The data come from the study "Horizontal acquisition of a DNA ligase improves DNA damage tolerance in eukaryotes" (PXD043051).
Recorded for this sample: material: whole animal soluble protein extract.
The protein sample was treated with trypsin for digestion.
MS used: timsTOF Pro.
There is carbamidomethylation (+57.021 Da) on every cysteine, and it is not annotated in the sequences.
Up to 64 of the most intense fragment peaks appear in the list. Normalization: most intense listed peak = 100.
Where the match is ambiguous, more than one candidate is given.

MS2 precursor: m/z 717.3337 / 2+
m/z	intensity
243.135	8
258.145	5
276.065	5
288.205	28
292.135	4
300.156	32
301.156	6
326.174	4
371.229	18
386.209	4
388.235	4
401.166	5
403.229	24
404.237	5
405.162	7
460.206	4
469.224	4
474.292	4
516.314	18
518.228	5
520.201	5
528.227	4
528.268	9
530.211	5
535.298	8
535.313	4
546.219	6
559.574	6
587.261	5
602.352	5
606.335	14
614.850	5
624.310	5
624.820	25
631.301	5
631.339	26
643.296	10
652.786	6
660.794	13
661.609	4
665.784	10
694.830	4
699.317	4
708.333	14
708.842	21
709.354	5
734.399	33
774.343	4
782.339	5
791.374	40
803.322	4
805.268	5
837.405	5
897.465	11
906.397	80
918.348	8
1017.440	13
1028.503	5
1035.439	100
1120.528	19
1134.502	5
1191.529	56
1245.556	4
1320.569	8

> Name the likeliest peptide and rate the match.
  LEGVEN(deam)CDIDIR (confidence 0.99)

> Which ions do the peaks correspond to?
1035.439 is y(8); 906.397 is y(7); 1191.529 is y(10); 791.374 is y(6); 300.156 is b(3); 288.205 is y(2); 631.339 is y(5); 403.229 is y(3); 516.314 is y(4); 708.333 is prec-H2O^2; 660.794 is y(11)^2; 1017.440 is y(8)-H2O; 643.296 is b(6); 528.268 is b(5); 1320.569 is y(11); 918.348 is b(8); 243.135 is b(2); 1134.502 is y(9); 587.261 is y(10)-H2O^2; 401.166 is internal GVEN(deam); 276.065 is internal N(deam)C; 518.228 is y(8)^2; 386.209 is y(3)-NH3; 803.322 is b(7); 774.343 is y(6)-NH3

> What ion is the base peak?
m/z: 1035.439 | Ion: y(8) | Description: the last 8 residues (ENCDIDIR), charge 1+